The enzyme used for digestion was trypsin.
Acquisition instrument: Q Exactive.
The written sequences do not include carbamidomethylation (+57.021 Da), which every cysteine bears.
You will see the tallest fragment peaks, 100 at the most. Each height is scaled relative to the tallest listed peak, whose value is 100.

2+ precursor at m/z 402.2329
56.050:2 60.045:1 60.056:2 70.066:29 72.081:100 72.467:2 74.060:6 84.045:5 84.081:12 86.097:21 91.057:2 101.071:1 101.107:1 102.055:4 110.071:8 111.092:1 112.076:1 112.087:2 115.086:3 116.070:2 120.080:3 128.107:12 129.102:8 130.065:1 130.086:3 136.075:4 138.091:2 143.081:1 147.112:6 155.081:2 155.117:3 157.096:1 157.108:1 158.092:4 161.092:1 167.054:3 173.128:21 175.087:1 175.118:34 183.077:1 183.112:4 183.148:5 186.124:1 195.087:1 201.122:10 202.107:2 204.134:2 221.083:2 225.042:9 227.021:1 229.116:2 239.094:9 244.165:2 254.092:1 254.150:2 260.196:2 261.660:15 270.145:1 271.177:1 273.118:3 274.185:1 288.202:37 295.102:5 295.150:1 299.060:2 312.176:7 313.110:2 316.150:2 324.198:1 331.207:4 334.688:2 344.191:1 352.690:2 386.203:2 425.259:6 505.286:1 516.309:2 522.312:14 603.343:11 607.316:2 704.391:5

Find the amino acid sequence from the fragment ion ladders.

Precursor m/z = 402.2329, charge = 2+, neutral mass = 802.451 Da.

Beginning at water plus a proton (19.018), read the y ions from the C-terminus:
y1 175.118: +156.100 = R
y2 288.202: +113.084 = L/I
y4 516.309: +228.107 = a gap (could be D + L/I, or E + V, or M + P, in either order)
y5 603.343: +87.034 = S
y6 704.391: +101.048 = T
Beyond the last y ion, up to the whole peptide (MH+): 99.07 = V

Sequence with mass gaps: VTS<228.107>LR. Any L could be I.

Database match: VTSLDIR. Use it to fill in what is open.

- LD: calculated 228.111, observed 228.107
The whole peptide comes to 802.455 Da, against 802.451 measured.

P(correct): 98%
Annotation: 60.045 (imm(S)); 72.081 (imm(V)); 74.060 (imm(T)); 86.097 (imm(L/I)); 112.087 (imm(R-NH3)); 157.108 (y_1-H2O); 158.092 (y_1-NH3); 173.128 (a_2); 175.118 (y_1); 183.112 (b_2-H2O); 201.122 (b_2); 229.116 (internal-LD); 270.145 (b_3-H2O); 271.177 (y_2-NH3); 288.202 (y_2); 316.150 (internal-SLD); 386.203 (y_3-NH3); 516.309 (y_4); 603.343 (y_5); 704.391 (y_6)